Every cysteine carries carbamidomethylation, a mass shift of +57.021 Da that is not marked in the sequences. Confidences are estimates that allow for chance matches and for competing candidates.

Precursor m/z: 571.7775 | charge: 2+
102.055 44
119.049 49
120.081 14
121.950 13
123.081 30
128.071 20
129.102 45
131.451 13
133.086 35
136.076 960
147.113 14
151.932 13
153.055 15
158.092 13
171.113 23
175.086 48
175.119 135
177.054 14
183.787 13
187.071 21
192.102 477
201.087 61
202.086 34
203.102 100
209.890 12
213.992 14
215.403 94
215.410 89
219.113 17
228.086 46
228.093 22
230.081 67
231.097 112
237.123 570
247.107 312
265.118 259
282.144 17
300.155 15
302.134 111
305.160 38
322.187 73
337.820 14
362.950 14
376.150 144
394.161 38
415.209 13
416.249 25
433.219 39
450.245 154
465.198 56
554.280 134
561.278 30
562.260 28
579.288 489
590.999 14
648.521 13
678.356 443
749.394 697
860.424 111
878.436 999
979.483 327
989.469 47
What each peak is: 175.119 y1 +R | 322.187 y2 +F | 450.245 y3 +Q | 579.288 y4 +E | 678.356 y5 +V | 749.394 y6 +A | 878.436 y7 +E | 979.483 y8 +T | 265.118 b2 +YT | 394.161 b3 +E | 465.198 b4 +A | 158.092 y1-NH3 | 305.160 y2-NH3 | 433.219 y3-NH3 | 561.278 y4-H2O | 562.260 y4-NH3 | 860.424 y7-H2O | 247.107 b2-H2O | 376.150 b3-H2O | 237.123 a2 | 171.113 int AV | 201.087 int EA | 203.102 int TE-CO | 231.097 int TE | 282.144 int EAV-H2O | 300.155 int EAV | 302.134 int TEA | 102.055 Imm-E | 120.081 Imm-F | 136.076 Imm-Y
Possible identities:
  YTEAVEQFR	high, 99%
Modified residues: none
Cleavages seen: 8 of 8
Protein: Carboxysome shell protein CcmK1 (ccmK1, P72760)
Residues the ladder does not order: none

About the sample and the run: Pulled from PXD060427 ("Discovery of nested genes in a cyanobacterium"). Sample species: Synechocystis sp. PCC 6803. The digestion used trypsin. Acquisition was done on Q Exactive HF. Fragments with a clear isotope pattern were recalculated as singly charged ions.